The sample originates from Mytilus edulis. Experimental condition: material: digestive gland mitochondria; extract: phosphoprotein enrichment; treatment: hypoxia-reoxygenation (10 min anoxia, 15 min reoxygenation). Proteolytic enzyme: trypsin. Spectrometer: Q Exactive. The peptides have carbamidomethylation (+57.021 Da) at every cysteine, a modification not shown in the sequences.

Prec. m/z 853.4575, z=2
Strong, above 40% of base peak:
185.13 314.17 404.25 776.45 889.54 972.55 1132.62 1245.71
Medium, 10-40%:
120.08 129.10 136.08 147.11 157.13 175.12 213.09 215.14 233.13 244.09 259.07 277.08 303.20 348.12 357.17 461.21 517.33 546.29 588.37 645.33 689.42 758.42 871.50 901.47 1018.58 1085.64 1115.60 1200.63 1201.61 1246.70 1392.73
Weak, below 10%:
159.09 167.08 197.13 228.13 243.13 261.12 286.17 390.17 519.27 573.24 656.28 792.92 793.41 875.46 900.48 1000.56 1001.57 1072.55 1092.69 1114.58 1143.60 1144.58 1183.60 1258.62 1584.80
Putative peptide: LAEM[Oxidation]INELSTALTGVK (99%)
Formula: C73H128N18O26S | Calculated monoisotopic mass: 1704.8968 Da | Mass error: +2.1 ppm | Intensity explained: 66% | Bond coverage: 13 of 15 | Source protein: TMED2 (MEDL_67900, A0A8S3VIF2) | Residues: 134-149 | Organism: Mytilus edulis | Observed mass: 1704.900 Da | Residues the ladder does not order: L1-A2, G14-V15
Annotation: y(1)-H2O (129.10), y(1) (147.11), a(2) (157.13), b(2) (185.13), internal-LT-H2O (197.13), internal-LT (215.14), internal-IN (228.13), internal-M[Oxidation]I-CO (233.13), internal-EL (243.13), internal-NE (244.09), internal-EM[Oxidation]-H2O (259.07), internal-M[Oxidation]I (261.12), internal-EM[Oxidation] (277.08), a(3) (286.17), y(3) (303.20), b(3) (314.17), internal-AEM[Oxidation] (348.12), internal-INE (357.17), internal-EM[Oxidation]I (390.17), y(4) (404.25), b(4) (461.21), y(5) (517.33), y(6) (588.37), y(7) (689.42), y(8) (776.45), y(9) (889.54), y(10)-H2O (1000.56), y(10)-H2O isotope (1001.57), y(10) (1018.58), y(11)-NH3 (1115.60), y(11) (1132.62), y(12) (1245.71), y(13) (1392.73)